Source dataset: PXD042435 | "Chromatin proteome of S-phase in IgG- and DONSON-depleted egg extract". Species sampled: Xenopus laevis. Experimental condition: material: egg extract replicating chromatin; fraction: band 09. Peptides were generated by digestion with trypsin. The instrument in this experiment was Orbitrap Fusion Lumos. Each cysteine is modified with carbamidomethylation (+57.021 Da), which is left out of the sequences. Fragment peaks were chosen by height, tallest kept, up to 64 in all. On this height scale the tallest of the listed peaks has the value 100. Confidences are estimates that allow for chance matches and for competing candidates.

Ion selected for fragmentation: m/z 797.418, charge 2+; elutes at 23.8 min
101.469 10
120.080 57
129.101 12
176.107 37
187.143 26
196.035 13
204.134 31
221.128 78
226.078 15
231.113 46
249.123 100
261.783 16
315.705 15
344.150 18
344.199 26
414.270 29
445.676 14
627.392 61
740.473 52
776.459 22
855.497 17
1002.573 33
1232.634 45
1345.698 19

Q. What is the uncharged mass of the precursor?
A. The expression (m/z − 1.00728) × 2 evaluates to 1592.821 Da.

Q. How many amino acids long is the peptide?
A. 14 amino acid residues.

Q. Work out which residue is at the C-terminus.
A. Lysine, written K.

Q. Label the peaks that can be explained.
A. 204.13 (y2) | 414.27 (y4) | 627.39 (y6) | 740.47 (y7) | 855.50 (y8) | 1002.57 (y9) | 1232.63 (y11) | 1345.70 (y12) | 249.12 (b2) | 129.10 (y1-H2O) | 231.11 (b2-H2O) | 344.20 (b3-H2O) | 221.13 (a2) | 120.08 (F immonium)

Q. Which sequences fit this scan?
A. FTIDDFDIGRPLGK (almost certain, 99%)

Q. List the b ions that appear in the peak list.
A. b2.

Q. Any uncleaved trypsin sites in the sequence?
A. Zero missed sites.

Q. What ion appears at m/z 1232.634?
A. m/z 1232.634 = y11; the last 11 residues (DDFDIGRPLGK), charge 1+.